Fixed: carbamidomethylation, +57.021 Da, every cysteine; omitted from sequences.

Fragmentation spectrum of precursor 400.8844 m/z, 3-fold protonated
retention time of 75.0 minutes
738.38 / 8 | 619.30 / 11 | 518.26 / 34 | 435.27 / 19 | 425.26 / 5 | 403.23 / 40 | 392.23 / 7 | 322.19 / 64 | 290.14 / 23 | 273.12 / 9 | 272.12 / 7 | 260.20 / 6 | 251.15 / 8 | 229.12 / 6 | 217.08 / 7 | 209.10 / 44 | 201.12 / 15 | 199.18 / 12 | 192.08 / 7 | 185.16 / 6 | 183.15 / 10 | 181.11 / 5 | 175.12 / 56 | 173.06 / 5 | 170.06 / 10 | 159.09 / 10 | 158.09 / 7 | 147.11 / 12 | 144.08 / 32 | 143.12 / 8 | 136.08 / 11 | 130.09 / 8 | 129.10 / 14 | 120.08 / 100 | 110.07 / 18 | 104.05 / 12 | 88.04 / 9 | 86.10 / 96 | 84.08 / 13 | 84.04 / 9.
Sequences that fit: {"AHLLFTDLDR": 0.90, "AHLLFTDIDR": 0.05}
The I/L forms fit the peaks equally well.
Mods: none | Calculated mass: 1199.6299 Da | Precursor error: +1.2 ppm | Intensity explained: 73% | Order taken from the database: A1-H2
Peaks accounted for (best match): [(175.12, "y1 +R"), (290.14, "y2 +D"), (403.23, "y3 +L"), (518.26, "y4 +D"), (619.30, "y5 +T"), (209.10, "b2 +AH"), (322.19, "b3 +L"), (435.27, "b4 +L"), (158.09, "y1-NH3"), (273.12, "y2-NH3"), (181.11, "a2"), (201.12, "int. DL-CO"), (217.08, "int. TD"), (229.12, "int. DL"), (251.15, "int. HL"), (86.10, "Imm-L/I"), (88.04, "Imm-D"), (110.07, "Imm-H"), (120.08, "Imm-F")]

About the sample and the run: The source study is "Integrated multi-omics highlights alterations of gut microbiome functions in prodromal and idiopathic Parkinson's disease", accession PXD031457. Conditions of this sample: organism: human gut metagenome; material: feces. Cleavage enzyme: trypsin. The instrument in this experiment was Q Exactive HF.